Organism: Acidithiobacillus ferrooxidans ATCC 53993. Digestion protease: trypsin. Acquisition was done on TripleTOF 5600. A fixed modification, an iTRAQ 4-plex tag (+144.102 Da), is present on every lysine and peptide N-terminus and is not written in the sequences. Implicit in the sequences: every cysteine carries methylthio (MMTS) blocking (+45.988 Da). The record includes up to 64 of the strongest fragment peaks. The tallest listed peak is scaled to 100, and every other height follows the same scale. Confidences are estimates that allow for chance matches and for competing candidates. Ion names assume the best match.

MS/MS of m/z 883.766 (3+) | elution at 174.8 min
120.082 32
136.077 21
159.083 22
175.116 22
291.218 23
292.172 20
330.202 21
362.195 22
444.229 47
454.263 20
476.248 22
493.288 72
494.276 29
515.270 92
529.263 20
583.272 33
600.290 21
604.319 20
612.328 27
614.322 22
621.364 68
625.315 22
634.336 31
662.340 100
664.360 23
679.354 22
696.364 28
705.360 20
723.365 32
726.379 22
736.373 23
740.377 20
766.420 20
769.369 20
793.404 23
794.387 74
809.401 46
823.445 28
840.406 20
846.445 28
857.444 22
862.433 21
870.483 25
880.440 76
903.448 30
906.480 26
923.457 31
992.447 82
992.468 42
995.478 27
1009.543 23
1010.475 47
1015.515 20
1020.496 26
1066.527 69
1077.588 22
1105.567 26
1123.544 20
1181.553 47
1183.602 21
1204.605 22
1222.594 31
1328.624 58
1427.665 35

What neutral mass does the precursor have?
Evaluating 3 × (m/z − 1.00728) gives 2648.276 Da.

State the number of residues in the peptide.
The peptide has 23 residues.

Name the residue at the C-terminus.
Arginine, written R.

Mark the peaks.
120.082,F immonium
136.077,Y immonium
175.116,y1
444.229,b3
515.270,b4
621.364,y5
634.336,a5
662.340,b5
809.401,b6
823.445,y7
862.433,y8-H2O
880.440,y8
923.457,b7
992.468,b8-H2O
995.478,y9
1010.475,b8
1066.527,y10
1105.567,b9-H2O
1123.544,b9
1181.553,y11
1204.605,b10-H2O
1328.624,y12
1427.665,y13

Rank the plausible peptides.
ANNAFFNSLVVFDADGSDLGLYR
Confidence in the match: 99%
Competing matches: none in contention

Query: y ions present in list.
y1, y5, y7, y8, y9, y10, y11, y12 and y13.

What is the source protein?
N-carbamoylputrescine amidase (aguB, A0A2W1KDZ7), residues 92 to 114 (not unique: other genes encoding it, 1).